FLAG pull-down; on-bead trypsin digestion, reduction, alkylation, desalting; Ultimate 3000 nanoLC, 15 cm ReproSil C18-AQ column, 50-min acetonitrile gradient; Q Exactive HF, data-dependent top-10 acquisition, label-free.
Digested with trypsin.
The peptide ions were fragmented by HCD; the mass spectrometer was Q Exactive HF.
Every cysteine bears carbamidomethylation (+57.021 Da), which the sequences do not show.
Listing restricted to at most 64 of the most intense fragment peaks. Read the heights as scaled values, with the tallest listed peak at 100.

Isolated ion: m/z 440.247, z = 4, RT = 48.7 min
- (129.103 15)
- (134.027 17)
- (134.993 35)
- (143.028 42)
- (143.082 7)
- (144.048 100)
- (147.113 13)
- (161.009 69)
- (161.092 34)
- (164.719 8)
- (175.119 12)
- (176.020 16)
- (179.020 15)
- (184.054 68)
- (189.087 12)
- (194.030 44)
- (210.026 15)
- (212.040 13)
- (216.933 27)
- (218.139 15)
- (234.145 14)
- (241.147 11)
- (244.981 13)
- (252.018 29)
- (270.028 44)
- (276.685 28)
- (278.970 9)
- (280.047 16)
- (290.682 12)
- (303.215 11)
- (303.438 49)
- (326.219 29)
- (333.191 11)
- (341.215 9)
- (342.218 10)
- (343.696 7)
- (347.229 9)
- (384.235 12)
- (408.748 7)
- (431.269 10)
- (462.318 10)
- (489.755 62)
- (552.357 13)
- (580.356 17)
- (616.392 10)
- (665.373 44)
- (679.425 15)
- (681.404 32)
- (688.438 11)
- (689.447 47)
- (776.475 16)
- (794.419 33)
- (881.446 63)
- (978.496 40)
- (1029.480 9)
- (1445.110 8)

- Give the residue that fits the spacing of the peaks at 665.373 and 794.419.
  With a residue mass of 129.043, glutamate (E) matches the gap of 129.046.

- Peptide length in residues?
  16 residues in total.

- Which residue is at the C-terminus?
  Arginine, i.e. R.

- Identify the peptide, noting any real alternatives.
    VGGRIPVTPSESFQKR | 0.99

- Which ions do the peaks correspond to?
  175.12 is y1, 303.22 is y2, 431.27 is y3, 665.37 is y5, 333.19 is y5 2+, 794.42 is y6, 881.45 is y7, 978.50 is y8, 489.76 is y8 2+, 580.36 is b6, 290.68 is b6 2+, 679.43 is b7, 129.10 is a2, 384.24 is internal GGRI

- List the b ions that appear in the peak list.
  b6 and b7.

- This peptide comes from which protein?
  glutamate dehydrogenase [NAD(P)(+)] (Dvir\GJ24069, B4M0C5), residues 481 to 496.

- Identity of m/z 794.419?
  Peak at m/z 794.419, assigned y6: the last 6 residues (ESFQKR), charge 1+.